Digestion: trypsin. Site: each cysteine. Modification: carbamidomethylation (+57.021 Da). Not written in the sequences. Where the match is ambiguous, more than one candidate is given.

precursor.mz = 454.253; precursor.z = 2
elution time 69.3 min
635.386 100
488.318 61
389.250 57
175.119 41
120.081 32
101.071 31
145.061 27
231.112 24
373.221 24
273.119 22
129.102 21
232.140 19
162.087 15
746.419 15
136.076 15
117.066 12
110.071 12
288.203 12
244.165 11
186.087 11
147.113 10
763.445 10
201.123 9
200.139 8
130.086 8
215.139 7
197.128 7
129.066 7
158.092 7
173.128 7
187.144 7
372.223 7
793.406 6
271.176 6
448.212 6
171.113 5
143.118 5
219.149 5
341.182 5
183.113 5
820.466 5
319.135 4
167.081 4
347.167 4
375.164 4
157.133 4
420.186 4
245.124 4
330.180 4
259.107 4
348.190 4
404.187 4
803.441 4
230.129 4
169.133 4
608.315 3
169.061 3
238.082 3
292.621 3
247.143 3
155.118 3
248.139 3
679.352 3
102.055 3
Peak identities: 101.071 Imm-Q, 117.066 a2, 120.081 Imm-F, 145.061 b2, 158.092 y1-NH3, 173.128 internal VT-CO, 175.119 y1, 183.113 internal VT-H2O, 186.087 internal GQ, 187.144 internal TL-CO, 197.128 internal TL-H2O, 201.123 internal VT, 215.139 internal TL, 219.149 internal FV-CO, 245.124 a3, 247.143 internal FV, 271.176 y2-NH3, 273.119 b3, 288.203 y2, 330.180 internal FVT-H2O, 348.190 internal FVT, 372.223 y3-NH3, 373.221 y6-H2O(2+), 389.250 y3, 420.186 b4, 488.318 y4, 635.386 y5, 746.419 y6-NH3, 763.445 y6, 803.441 y7-NH3, 820.466 y7
Rank 1: SGQFVTLR - very high
Modifications: none
Formula: C40H66N12O12
Calculated monoisotopic mass: 906.4923 Da
Matched intensity: 69%
Cleavages seen: 7 of 7
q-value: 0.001